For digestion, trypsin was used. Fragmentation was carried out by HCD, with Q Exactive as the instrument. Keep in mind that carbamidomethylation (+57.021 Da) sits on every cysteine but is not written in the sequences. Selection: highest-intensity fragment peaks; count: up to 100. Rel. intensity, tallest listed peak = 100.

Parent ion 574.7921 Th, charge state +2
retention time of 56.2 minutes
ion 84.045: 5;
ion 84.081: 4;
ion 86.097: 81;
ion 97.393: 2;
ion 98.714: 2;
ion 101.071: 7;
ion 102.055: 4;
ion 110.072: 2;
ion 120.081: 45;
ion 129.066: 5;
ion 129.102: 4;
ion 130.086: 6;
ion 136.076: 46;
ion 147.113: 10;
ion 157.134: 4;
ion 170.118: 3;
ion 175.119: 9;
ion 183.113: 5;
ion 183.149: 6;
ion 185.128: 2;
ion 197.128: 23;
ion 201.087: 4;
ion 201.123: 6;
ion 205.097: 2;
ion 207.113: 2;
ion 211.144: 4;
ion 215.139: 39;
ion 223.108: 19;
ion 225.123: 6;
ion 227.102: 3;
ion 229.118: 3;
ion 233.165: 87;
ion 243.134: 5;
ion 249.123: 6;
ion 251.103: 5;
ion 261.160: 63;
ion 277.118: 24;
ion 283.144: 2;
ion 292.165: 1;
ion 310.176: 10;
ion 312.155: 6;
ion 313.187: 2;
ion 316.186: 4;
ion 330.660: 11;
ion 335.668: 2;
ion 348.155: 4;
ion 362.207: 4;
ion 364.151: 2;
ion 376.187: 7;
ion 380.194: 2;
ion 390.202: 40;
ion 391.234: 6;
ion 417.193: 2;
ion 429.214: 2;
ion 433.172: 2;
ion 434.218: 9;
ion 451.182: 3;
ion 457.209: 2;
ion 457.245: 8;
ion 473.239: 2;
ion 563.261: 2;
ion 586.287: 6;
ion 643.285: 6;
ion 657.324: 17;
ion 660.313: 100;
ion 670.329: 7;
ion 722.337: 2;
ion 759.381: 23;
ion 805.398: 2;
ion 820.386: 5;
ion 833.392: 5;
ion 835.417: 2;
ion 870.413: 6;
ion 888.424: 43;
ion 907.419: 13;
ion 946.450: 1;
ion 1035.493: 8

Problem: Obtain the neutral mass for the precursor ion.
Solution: The expression (m/z − 1.00728) × 2 evaluates to 1147.570 Da.

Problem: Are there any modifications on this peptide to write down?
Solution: No, none to report.

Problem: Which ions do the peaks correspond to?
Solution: {"y1": 175.119, "y3": 434.218, "y4": 563.261, "y5": 660.313, "y5 2+": 330.660, "y6": 759.381, "y6 2+": 380.194, "y7": 888.424, "y8": 1035.493, "b2": 261.160, "b3": 390.202, "y3-NH3": 417.193, "y5-NH3": 643.285, "y7-H2O": 870.413, "a2": 233.165, "a3": 362.207, "VP internal": 197.128, "EV-CO internal": 201.123, "PE internal": 227.102, "EV internal": 229.118, "FE-CO internal": 249.123, "FE internal": 277.118, "FEV internal": 376.187, "VPEM internal": 457.209, "FEVP internal": 473.239, "imm(E-H2O)": 84.045, "imm(L/I)": 86.097, "imm(Q)": 101.071, "imm(E)": 102.055, "imm(F)": 120.081}

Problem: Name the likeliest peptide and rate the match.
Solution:
  IFEVPEMQR (99%)